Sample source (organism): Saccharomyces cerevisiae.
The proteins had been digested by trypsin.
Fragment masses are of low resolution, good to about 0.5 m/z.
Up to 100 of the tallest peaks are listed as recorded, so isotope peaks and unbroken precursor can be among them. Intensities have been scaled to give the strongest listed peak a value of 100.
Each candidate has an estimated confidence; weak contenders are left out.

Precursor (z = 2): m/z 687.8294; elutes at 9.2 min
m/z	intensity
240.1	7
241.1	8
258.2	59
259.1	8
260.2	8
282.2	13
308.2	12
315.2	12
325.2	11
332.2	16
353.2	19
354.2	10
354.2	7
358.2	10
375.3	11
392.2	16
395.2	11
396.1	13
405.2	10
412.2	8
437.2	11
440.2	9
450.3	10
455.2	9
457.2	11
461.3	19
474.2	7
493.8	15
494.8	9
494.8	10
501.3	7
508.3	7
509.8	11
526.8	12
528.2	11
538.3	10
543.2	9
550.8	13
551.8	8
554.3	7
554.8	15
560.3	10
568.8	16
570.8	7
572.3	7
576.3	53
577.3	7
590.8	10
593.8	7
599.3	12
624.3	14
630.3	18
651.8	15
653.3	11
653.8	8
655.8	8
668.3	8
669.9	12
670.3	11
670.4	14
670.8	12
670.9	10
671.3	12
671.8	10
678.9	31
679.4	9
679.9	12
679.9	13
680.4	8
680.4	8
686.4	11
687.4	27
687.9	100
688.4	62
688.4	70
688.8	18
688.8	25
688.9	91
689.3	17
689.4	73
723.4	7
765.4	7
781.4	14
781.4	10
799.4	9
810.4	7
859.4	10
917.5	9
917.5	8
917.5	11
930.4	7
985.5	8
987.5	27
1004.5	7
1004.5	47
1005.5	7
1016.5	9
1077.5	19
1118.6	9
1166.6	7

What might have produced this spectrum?
EQLSNNLDENAK
Confidence in the match: very high

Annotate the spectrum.
332.2 = y(3)+ +NAK, 461.3 = y(4)+ +E, 576.3 = y(5)+ +D, 917.5 = y(8)+ +NNL, 1004.5 = y(9)+ +S, 258.2 = b(2)+ +EQ, 572.3 = b(5)+ +LSN, 799.4 = b(7)+ +NL, 315.2 = y(3)-NH3+, 987.5 = y(9)-NH3+, 240.1 = b(2)-H2O+, 241.1 = b(2)-NH3+, 353.2 = b(3)-H2O+, 440.2 = b(4)-H2O+, 554.3 = b(5)-H2O+, 668.3 = b(6)-H2O+, 781.4 = b(7)-H2O+, 678.9 = prec-H2O++, 577.3 = y(5)+ iso1, 1005.5 = y(9)+ iso1

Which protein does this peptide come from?
Factor arrest protein 7 (FAR7, P43592), residues 102 to 113.

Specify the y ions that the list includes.
y3, y4, y5, y8 and y9.